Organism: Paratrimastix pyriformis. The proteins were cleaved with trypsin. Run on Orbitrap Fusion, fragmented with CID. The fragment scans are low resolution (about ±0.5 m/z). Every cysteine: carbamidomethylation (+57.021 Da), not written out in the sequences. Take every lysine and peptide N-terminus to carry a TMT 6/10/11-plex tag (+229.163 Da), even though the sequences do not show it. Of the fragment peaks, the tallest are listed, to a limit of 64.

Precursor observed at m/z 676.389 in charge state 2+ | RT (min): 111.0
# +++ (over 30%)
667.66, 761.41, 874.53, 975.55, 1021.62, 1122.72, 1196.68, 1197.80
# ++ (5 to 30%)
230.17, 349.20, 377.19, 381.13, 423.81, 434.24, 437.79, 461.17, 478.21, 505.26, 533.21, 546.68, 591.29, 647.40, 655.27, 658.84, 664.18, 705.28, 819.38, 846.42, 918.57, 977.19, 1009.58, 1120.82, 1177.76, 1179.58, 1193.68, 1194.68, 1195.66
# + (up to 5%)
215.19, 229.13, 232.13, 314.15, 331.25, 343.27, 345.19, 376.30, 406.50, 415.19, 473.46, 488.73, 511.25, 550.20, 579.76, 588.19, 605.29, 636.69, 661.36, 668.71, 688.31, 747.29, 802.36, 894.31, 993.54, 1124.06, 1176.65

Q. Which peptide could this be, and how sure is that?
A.
1. FGVNNIFVGR, probability 99%

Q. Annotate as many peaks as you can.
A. y_2 at 232.13, y_3 at 331.25, y_4 at 478.21, y_5 at 591.29, y_6 at 705.28, y_7 at 819.38, y_8 at 918.57, y_9 at 975.55, b_1 at 377.19, b_2 at 434.24, b_3 at 533.21, b_4 at 647.40, b_5 at 761.41, b_6 at 874.53, b_7 at 1021.62, b_8 at 1120.82, b_9 at 1177.76, y_2-17 at 215.19, y_3-17 at 314.15, y_4-17 at 461.17, y_6-17 at 688.31, y_7-17 at 802.36, a_1 at 349.20, a_3 at 505.26, a_7 at 993.54, precursor-18^2+ at 667.66

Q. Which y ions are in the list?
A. y2, y3, y4, y5, y6, y7, y8 and y9.